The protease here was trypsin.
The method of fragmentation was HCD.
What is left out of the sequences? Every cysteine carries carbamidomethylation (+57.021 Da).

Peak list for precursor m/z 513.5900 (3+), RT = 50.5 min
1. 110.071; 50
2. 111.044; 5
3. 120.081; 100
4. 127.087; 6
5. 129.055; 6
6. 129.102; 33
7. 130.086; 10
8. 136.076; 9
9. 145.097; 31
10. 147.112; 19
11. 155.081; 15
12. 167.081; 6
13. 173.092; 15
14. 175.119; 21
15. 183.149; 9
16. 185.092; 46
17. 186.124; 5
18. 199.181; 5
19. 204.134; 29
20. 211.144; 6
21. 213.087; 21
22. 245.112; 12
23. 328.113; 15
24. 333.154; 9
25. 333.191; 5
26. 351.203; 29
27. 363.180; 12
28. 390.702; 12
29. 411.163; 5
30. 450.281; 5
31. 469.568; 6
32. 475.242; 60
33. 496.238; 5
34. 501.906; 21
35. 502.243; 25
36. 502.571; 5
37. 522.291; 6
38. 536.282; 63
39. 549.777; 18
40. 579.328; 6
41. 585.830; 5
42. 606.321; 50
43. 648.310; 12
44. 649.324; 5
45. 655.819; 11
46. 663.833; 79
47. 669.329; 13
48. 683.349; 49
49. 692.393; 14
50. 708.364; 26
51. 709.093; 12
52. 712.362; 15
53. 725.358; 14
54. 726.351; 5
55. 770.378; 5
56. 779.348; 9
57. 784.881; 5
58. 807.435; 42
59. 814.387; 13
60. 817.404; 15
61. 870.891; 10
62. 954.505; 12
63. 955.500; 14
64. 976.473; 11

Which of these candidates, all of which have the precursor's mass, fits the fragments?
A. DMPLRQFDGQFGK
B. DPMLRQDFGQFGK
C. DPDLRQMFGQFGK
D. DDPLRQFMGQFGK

C, which is DPDLRQMFGQFGK. Matching b and y ions: 6 for A, 9 for B, 15 for C and 12 for D.

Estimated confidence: fairly high, 90%
Fragment ions: [(147.11, "y1"), (204.13, "y2"), (351.20, "y3"), (536.28, "y5"), (683.35, "y6"), (814.39, "y7"), (549.78, "y9²⁺"), (606.32, "y10²⁺"), (663.83, "y11²⁺"), (712.36, "y12²⁺"), (475.24, "y12³⁺"), (213.09, "b2"), (328.11, "b3"), (725.36, "b6"), (363.18, "b6²⁺"), (502.24, "b8²⁺"), (129.10, "y1-H2O"), (130.09, "y1-NH3"), (186.12, "y2-H2O"), (333.19, "y3-H2O"), (185.09, "a2"), (333.15, "int(FGQ)"), (120.08, "imm. F")]